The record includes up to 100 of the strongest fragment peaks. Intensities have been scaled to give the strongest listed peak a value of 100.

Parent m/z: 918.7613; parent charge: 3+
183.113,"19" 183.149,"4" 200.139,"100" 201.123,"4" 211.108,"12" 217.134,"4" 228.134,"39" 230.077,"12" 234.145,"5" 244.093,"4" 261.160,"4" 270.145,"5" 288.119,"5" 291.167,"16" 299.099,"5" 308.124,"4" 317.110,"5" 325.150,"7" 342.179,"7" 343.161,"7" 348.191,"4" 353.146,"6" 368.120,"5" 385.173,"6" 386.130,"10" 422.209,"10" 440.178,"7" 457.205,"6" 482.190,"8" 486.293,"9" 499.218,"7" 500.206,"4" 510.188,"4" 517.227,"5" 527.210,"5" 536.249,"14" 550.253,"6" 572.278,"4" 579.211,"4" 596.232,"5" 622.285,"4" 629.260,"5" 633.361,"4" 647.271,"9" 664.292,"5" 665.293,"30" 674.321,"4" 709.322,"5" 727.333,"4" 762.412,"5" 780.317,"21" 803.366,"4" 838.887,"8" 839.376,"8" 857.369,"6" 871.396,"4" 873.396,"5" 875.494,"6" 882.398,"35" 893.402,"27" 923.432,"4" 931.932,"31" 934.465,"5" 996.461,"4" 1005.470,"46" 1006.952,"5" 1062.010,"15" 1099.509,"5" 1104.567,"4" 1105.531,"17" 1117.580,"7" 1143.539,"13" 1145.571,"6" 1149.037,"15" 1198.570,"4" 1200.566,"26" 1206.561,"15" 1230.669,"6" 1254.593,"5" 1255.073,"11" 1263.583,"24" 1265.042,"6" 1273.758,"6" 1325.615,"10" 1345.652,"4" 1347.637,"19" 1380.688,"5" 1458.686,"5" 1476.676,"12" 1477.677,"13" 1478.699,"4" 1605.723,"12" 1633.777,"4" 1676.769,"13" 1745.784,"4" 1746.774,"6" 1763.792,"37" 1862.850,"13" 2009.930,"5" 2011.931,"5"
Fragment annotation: 234.145 -> y2 +SK | 291.167 -> y3 +G | 422.209 -> y4 +M | 536.249 -> y5 +N | 665.293 -> y6 +E | 780.317 -> y7 +D | 893.402 -> y8 +L | 1143.539 -> y10 +HL | 572.278 -> y10++ | 1200.566 -> y11 +G | 1347.637 -> y12 +F | 674.321 -> y12++ | 1476.676 -> y13 +E | 1605.723 -> y14 +E | 803.366 -> y14++ | 1676.769 -> y15 +A | 838.887 -> y15++ | 1763.792 -> y16 +S | 882.398 -> y16++ | 1862.850 -> y17 +V | 931.932 -> y17++ | 2009.930 -> y18 +F | 1005.470 -> y18++ | 1062.010 -> y19++ +L | 1105.531 -> y20++ +S | 1149.037 -> y21++ +S | 1206.561 -> y22++ +D | 1263.583 -> y23++ +N | 228.134 -> b2 +NL | 342.179 -> b3 +N | 457.205 -> b4 +D | 1458.686 -> y13-H2O | 1745.784 -> y16-H2O | 1746.774 -> y16-NH3 | 923.432 -> y17-NH3++ | 996.461 -> y18-H2O++ | 1255.073 -> y23-NH3++ | 211.108 -> b2-NH3 | 325.150 -> b3-NH3 | 440.178 -> b4-NH3 | 527.210 -> b5-NH3 | 727.333 -> b7-NH3 | 200.139 -> a2 | 183.113 -> int SL-H2O | 201.123 -> int SL | 230.077 -> int ND | 244.093 -> int EN | 261.160 -> int LF | 288.119 -> int SAE | 299.099 -> int NDS-H2O | 317.110 -> int NDS | 343.161 -> int LND | 348.191 -> int SLF | 1477.677 -> y13 isotope
First choice: NLNDSSLFVSAEEFGHLLDENMGSK at M+1, probability 0.90
Modifications: none | Elemental formula: C118H181N31O43S | Matched intensity: 76% | Measured neutral mass: 2753.262 Da (M+1 peak) | Order not fixed by the main ion series: N1-L2, H16-L17, S24-K25

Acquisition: The sample analysed here came from Homo sapiens. The sample: run type: fraction series; material: cell lysate tryptic digest; method: 2D SCX-RP UHPLC-MS/MS, short gradients; fraction: SCX 50 mM salt step. For digestion, trypsin was used. Peptides were fragmented with HCD.